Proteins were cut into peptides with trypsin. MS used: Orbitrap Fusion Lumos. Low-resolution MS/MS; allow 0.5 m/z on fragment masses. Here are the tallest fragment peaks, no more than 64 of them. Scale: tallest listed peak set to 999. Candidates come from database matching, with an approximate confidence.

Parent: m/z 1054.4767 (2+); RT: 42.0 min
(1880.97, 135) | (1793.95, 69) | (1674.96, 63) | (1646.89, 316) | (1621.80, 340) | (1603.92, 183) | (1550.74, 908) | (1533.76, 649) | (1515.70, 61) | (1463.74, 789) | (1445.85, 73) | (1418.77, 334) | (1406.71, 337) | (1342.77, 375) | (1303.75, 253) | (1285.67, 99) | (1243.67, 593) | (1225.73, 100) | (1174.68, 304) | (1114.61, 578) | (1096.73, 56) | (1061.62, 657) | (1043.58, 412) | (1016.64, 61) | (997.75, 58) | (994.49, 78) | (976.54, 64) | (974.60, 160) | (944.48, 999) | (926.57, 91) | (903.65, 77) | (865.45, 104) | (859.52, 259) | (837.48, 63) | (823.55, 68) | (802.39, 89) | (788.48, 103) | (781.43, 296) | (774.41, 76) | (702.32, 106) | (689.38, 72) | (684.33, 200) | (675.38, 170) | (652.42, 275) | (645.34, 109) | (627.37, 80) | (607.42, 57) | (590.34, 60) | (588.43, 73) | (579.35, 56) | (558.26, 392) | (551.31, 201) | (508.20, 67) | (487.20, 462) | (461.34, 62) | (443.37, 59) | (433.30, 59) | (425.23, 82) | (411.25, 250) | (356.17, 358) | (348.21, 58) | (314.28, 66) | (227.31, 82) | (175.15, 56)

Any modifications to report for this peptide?
Yes, it carries cyclisation to pyroglutamate on the N-terminus.

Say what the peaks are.
175.15 is y1 +R | 551.31 is y5 | 652.42 is y6 +T | 781.43 is y7 +E | 944.48 is y8 +Y | 1043.58 is y9 +V | 1114.61 is y10 +A | 1243.67 is y11 +E | 1406.71 is y12 +Y | 1463.74 is y13 +G | 1550.74 is y14 +S | 1621.80 is y15 +A | 356.17 is b3 +[Gln->pyro-Glu]-QML | 487.20 is b4 +M | 558.26 is b5 +A | 645.34 is b6 +S | 702.32 is b7 +G | 865.45 is b8 +Y | 994.49 is b9 +E | 926.57 is y8-H2O | 1096.73 is y10-H2O | 1445.85 is y13-H2O | 1533.76 is y14-NH3 | 802.39 is y15-H2O 2+ | 627.37 is b6-H2O | 684.33 is b7-H2O | 976.54 is b9-H2O | 837.48 is a8

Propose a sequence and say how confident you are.
[Gln->pyro-Glu]-QMLMASGYEAVYETGTAFR (99%)

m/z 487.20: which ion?
What appears at m/z 487.20 is b4, namely the first 4 residues (QMLM), charge 1+.

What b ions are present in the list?
b3, b4, b5, b6, b7, b8 and b9.

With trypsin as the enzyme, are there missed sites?
Count: 0.